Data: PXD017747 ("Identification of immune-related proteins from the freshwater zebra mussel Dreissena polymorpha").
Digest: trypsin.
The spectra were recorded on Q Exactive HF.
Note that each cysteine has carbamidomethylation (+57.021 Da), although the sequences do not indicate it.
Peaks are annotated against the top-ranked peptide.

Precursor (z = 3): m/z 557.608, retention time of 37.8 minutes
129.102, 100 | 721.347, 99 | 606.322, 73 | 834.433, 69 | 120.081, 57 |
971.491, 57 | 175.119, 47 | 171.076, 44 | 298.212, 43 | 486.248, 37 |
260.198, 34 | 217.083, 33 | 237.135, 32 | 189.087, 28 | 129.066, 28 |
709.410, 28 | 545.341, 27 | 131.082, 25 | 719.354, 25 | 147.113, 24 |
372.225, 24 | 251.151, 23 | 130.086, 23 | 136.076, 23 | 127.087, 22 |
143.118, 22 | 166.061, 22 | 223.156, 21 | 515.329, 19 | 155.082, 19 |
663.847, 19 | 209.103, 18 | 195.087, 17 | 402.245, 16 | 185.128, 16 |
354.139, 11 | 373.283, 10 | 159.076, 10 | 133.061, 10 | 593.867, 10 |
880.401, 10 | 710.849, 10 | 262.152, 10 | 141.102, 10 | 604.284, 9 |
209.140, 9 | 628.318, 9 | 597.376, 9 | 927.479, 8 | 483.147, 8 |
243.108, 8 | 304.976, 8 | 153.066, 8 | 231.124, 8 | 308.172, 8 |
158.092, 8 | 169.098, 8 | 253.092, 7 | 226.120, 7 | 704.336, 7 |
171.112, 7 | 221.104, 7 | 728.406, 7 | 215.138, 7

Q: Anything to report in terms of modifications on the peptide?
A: The answer is no.

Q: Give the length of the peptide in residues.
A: It contains 16 residues.

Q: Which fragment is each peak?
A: 175.119 y1 +R; 262.152 y2 +S; 606.322 y6; 721.347 y7 +D; 834.433 y8 +I; 971.491 y9 +H; 486.248 y9^2; 628.318 y12^2 +NGL; 663.847 y13^2 +A; 217.083 b2 +TD; 158.092 y1-NH3; 719.354 y14-NH3^2; 189.087 a2; 243.108 int. ANG; 308.172 int. GLH

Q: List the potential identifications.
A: TDQANGLHIDGSTVSR
Confidence in the match: confident, 99%

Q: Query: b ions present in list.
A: b2.

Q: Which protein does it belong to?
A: Sushi domain-containing protein (DPMN_061121, A0A9D4C788), residues 867 to 882 (not unique: other genes encoding it, 1).

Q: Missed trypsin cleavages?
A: None were missed.